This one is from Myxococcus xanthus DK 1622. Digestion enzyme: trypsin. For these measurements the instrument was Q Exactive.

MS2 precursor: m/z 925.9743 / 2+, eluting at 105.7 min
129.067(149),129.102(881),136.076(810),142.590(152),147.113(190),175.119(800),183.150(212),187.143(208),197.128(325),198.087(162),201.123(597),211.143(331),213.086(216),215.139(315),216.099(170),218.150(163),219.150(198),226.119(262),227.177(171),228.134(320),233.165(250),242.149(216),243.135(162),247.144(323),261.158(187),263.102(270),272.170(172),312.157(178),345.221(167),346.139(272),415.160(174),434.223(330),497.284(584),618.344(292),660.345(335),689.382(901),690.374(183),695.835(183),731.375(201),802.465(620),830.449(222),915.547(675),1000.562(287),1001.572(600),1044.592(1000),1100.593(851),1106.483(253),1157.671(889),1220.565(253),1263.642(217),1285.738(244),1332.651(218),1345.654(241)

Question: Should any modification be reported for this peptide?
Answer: No, none.

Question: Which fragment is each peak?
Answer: 129.102 -> y1-H2O, 147.113 -> y1, 201.123 -> y2-NH3, 218.150 -> y2, 346.139 -> b3-H2O, 434.223 -> y4, 618.344 -> y6, 689.382 -> y7, 802.465 -> y8, 915.547 -> y9, 1044.592 -> y10, 1157.671 -> y11, 1285.738 -> y12

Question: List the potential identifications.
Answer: ESFDSQLELLAALSEAK
Estimated confidence: 99%

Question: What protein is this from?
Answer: Uncharacterized protein (MXAN_0914, Q1DDU8), residues 199 to 215.